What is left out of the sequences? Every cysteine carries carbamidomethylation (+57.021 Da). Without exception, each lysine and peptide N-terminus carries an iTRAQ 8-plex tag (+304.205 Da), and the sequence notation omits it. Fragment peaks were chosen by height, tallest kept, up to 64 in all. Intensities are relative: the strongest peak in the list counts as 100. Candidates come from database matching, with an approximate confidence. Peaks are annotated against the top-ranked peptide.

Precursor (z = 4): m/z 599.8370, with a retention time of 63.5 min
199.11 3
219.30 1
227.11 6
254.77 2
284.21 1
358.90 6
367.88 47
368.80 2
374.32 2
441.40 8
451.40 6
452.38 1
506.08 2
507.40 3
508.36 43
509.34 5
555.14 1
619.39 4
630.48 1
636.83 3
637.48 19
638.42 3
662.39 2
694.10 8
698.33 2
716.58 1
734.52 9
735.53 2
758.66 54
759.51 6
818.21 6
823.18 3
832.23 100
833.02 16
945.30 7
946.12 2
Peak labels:
mz,ion
451.40,y1 +K
508.36,y2 +G
254.77,y2++
637.48,y3 +E
734.52,y4 +P
367.88,y4++
441.40,y5++ +F
694.10,b9++
758.66,b10++ +E
832.23,b11++ +F
945.30,b13++ +PE
823.18,b11-H2O++
452.38,y1 isotope
509.34,y2 isotope
638.42,y3 isotope
735.53,y4 isotope
Peptide matches:
* VEELTFHLLEFPEGK - 0.99
Modified residues: only the fixed ones
Formula: C98[13C]14H174N24[15N]2O31
Calculated monoisotopic mass: 2395.3249 Da
Precursor error: -2.5 ppm
Backbone bonds with an ion: 6 of 14
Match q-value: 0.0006
Observed mass: 2395.319 Da
Order taken from the database: V1-L9

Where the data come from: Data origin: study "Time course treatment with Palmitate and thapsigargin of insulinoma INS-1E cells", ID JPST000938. Biological source: Rattus rattus. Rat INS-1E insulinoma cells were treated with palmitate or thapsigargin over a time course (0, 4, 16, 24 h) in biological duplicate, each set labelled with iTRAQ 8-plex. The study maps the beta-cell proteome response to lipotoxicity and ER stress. Experimental condition: material: INS-1E insulinoma cells; strain: INS-1E. The peptides come from proteins digested with trypsin. These are CID spectra acquired on LTQ Orbitrap Velos. Expect fragment mass errors of up to 0.5 m/z.